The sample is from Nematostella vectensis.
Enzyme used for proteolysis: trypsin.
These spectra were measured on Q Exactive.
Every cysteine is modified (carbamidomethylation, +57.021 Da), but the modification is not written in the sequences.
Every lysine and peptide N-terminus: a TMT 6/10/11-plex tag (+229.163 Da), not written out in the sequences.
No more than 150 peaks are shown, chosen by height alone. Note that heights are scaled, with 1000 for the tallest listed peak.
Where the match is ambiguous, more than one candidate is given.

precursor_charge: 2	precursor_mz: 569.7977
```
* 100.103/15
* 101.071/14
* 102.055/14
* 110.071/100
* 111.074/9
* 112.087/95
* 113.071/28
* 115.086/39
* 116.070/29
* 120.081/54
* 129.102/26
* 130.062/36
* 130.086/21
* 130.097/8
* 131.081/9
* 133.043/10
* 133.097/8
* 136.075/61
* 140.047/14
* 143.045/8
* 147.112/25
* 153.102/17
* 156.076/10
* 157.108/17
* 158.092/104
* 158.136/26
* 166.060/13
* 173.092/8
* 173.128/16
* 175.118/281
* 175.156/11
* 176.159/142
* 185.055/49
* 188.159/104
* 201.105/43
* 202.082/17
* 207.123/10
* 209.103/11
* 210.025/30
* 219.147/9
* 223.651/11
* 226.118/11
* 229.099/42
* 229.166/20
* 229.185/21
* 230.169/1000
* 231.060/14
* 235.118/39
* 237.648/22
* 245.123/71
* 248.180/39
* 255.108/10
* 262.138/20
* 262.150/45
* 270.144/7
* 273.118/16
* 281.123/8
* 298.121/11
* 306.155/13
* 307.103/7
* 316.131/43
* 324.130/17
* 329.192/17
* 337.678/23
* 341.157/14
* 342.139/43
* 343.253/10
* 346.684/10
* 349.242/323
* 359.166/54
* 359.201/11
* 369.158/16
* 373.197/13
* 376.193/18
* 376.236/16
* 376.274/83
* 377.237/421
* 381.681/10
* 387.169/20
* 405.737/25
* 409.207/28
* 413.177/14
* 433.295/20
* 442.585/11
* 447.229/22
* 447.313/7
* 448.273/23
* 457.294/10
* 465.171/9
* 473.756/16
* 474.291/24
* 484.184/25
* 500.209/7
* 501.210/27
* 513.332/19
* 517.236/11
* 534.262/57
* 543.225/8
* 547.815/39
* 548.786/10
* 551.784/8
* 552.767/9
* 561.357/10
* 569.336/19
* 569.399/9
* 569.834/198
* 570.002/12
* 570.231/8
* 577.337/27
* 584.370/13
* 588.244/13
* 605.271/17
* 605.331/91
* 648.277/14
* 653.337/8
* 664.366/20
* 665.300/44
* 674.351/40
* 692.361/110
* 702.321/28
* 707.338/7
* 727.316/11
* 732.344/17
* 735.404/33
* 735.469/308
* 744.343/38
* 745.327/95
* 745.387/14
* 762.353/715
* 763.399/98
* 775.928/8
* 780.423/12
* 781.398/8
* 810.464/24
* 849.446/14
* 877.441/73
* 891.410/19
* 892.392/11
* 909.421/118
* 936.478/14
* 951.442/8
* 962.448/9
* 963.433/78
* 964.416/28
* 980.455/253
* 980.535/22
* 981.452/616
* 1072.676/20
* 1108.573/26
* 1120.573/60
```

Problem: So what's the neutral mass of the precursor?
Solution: The value is 1137.581 Da, the product of (m/z − 1.00728) and 2.

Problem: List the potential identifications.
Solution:
#1 FPMSANSR: 99%

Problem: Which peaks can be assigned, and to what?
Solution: 230.169 intact tag | 762.353 y7 | 377.237 b1 | 349.242 a1 | 175.118 y1 | 692.361 b4 | 158.092 y1-17 | 763.399 b5 | 745.327 y7-17 | 112.087 imm. R-17 | 605.331 b3 | 877.441 b6 | 245.123 y2-17 | 534.262 y5 | 120.081 imm. F | 359.166 y3-17 | 262.150 y2 | 665.300 y6 | 316.131 int. PMS | 674.351 b4-18 | 744.343 y7-18 | 735.404 a5 | 577.337 a3 | 501.210 int. PMSAN | 474.291 b2 | 447.229 y4 | 664.366 a4 | 387.169 int. PMSA | 376.193 y3 | 157.108 y1-18 | 273.118 int. SAN | 849.446 a6 | 648.277 y6-17 | 745.387 b5-18 | 588.244 int. PMSANS | 517.236 y5-17 | 298.121 int. PMS-18 | 381.681 y7^2 | 255.108 int. SAN-18

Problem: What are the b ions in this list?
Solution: b1, b2, b3, b4, b5 and b6.

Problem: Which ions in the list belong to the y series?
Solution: y1, y2, y3, y4, y5, y6 and y7.

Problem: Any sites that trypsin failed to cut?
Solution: None were missed.